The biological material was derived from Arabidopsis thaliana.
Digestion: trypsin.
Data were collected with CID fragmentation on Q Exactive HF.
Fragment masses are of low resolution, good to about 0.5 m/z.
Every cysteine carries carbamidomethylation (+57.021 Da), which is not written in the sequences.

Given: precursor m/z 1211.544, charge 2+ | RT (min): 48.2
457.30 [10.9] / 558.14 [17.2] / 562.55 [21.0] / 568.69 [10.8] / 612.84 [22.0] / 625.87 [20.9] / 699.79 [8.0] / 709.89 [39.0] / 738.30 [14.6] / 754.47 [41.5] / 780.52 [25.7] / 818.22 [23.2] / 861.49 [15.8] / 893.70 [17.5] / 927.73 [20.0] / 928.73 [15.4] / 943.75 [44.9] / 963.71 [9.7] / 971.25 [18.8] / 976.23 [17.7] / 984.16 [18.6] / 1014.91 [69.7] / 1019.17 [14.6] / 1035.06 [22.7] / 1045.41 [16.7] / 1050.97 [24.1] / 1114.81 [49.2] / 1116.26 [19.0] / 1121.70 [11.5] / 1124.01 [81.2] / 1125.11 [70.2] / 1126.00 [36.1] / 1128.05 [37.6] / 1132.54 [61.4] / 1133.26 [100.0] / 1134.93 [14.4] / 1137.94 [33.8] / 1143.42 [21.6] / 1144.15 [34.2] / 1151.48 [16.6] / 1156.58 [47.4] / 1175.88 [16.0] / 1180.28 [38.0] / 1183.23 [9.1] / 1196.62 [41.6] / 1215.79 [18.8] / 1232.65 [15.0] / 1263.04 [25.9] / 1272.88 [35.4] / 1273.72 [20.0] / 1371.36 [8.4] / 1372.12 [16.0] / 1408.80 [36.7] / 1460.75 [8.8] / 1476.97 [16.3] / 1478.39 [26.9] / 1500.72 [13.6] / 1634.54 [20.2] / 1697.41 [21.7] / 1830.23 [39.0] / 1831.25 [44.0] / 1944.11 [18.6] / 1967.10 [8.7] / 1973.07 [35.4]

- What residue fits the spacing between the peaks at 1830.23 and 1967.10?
  Subtraction gives 136.87, which matches the residue mass of histidine (H) (137.06).

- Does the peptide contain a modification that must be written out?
  No.

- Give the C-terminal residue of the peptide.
  R, that is, arginine.

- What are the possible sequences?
  SAPLSHNSQEVEESFAEEEFR
Posterior probability: 0.99

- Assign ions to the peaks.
  y8: 1014.91
y15 M+1: 1831.25
y15: 1830.23
b13: 1408.80
y10: 1272.88
y6: 780.52
y4-H2O: 562.55
y10 M+1: 1273.72
y7: 927.73
a18: 1944.11
y16++: 984.16
y12: 1500.72
y16: 1967.10

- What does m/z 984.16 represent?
  m/z 984.16 is due to y16++, that is, the last 16 residues (HNSQEVEESFAEEEFR), charge 2+.

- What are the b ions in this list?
  b13.

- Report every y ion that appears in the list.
  y6, y7, y8, y10, y12, y15 and y16.